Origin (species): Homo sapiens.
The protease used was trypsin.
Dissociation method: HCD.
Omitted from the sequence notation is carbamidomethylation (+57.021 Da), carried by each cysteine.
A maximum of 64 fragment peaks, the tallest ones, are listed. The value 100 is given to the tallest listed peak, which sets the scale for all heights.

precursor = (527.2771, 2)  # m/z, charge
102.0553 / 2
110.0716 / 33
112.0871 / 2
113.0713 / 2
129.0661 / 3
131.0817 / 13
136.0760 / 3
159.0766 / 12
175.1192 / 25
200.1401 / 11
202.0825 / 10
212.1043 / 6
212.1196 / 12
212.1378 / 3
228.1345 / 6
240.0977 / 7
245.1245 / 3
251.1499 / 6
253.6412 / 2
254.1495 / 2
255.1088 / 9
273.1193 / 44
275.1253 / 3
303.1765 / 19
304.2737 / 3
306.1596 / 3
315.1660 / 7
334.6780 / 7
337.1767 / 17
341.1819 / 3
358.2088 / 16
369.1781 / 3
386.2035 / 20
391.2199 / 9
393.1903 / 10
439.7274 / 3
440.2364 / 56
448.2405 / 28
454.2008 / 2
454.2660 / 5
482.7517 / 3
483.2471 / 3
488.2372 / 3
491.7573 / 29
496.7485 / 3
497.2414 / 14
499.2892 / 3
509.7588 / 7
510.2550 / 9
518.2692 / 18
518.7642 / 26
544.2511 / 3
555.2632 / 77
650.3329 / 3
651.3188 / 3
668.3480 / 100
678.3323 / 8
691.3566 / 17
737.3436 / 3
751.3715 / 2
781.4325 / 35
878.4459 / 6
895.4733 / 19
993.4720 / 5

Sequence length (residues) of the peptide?
Peptide length = 9 residues.

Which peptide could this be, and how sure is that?
1. ASNLLDHQR (prob. 99%)

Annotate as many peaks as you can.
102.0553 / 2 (?)
110.0716 / 33 (imm(H))
112.0871 / 2 (imm(R-17))
113.0713 / 2 (?)
129.0661 / 3 (?)
131.0817 / 13 (a2)
136.0760 / 3 (?)
159.0766 / 12 (b2)
175.1192 / 25 (y1)
200.1401 / 11 (internal-NL-28)
202.0825 / 10 (internal-SN)
212.1043 / 6 (?)
212.1196 / 12 (?)
212.1378 / 3 (?)
228.1345 / 6 (internal-NL)
240.0977 / 7 (?)
245.1245 / 3 (a3)
251.1499 / 6 (?)
253.6412 / 2 (?)
254.1495 / 2 (?)
255.1088 / 9 (b3-18)
273.1193 / 44 (b3)
275.1253 / 3 (?)
303.1765 / 19 (y2)
304.2737 / 3 (?)
306.1596 / 3 (?)
315.1660 / 7 (internal-SNL)
334.6780 / 7 (y5^2)
337.1767 / 17 (?)
341.1819 / 3 (?)
358.2088 / 16 (a4)
369.1781 / 3 (b4-17)
386.2035 / 20 (b4)
391.2199 / 9 (y6^2)
393.1903 / 10 (?)
439.7274 / 3 (y7-17^2)
440.2364 / 56 (y3)
448.2405 / 28 (y7^2)
454.2008 / 2 (?)
454.2660 / 5 (?)
482.7517 / 3 (y8-18^2)
483.2471 / 3 (y8-17^2)
488.2372 / 3 (?)
491.7573 / 29 (y8^2)
496.7485 / 3 (?)
497.2414 / 14 (?)
499.2892 / 3 (b5)
509.7588 / 7 (?)
510.2550 / 9 (?)
518.2692 / 18 (precursor-18^2)
518.7642 / 26 (precursor-17^2)
544.2511 / 3 (?)
555.2632 / 77 (y4)
650.3329 / 3 (y5-18)
651.3188 / 3 (y5-17)
668.3480 / 100 (y5)
678.3323 / 8 (?)
691.3566 / 17 (?)
737.3436 / 3 (?)
751.3715 / 2 (b7)
781.4325 / 35 (y6)
878.4459 / 6 (y7-17)
895.4733 / 19 (y7)
993.4720 / 5 (?)

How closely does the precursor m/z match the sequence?
The theoretical value, m/z 527.2754, yields a relative error of +3.2 ppm.